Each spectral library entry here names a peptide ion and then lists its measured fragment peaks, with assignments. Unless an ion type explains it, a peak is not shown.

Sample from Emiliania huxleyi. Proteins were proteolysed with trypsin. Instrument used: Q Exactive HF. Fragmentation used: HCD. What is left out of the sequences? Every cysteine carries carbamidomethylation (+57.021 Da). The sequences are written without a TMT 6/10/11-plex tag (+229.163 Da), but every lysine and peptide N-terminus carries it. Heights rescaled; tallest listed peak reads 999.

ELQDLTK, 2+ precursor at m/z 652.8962
    m_z=230.17, abundance=999, ann=tag ion
    m_z=331.22, abundance=161, ann=a1
    m_z=357.18, abundance=22, ann=int LQD
    m_z=359.21, abundance=331, ann=b1
    m_z=376.28, abundance=310, ann=y1
    m_z=444.30, abundance=69, ann=a2
    m_z=472.30, abundance=114, ann=b2
    m_z=477.32, abundance=93, ann=y2
    m_z=572.36, abundance=28, ann=a3
    m_z=590.41, abundance=188, ann=y3
    m_z=600.36, abundance=83, ann=b3
    m_z=643.89, abundance=11, ann=p-18(2+)
    m_z=705.43, abundance=27, ann=y4
    m_z=715.38, abundance=214, ann=b4
    m_z=816.47, abundance=25, ann=y5-17
    m_z=828.47, abundance=32, ann=b5
    m_z=929.51, abundance=24, ann=b6
    m_z=946.58, abundance=46, ann=y6
Posterior probability: 99%